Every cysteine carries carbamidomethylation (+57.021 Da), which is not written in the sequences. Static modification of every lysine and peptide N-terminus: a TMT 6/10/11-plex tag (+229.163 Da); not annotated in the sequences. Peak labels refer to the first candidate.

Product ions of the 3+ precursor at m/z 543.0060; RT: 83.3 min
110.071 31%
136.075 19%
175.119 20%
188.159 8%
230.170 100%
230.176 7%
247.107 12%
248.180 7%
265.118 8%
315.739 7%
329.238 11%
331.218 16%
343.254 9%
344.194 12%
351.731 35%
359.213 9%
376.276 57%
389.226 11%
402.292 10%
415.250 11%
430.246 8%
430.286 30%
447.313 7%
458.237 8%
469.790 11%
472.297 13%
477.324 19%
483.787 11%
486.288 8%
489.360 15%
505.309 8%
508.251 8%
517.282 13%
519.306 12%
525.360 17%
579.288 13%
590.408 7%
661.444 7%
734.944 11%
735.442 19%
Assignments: [(376.276, "y1 +K"), (477.324, "y2 +T"), (590.408, "y3 +L"), (661.444, "y4 +A"), (351.731, "b2^2 +KD"), (483.787, "b4^2 +YT"), (519.306, "b5^2 +A"), (136.075, "immonium Y"), (230.170, "cleaved tag")]
Suggested sequence: KDYTALTK (prob. 0.99)
Chemical formula: C66[13C]12H130N13[15N]3O20
Monoisotopic mass: 1625.9961 Da
Error: +0.0 ppm
Share of listed intensity explained: 41%
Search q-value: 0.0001
Observed mass: 1625.996 Da
Stretches of unproven order: K1-D2, Y3-T4

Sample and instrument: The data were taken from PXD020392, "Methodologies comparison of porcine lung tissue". Taxonomy: Sus scrofa domesticus. Digestion: trypsin. The instrument was Orbitrap Fusion Lumos, and the fragmentation method was HCD.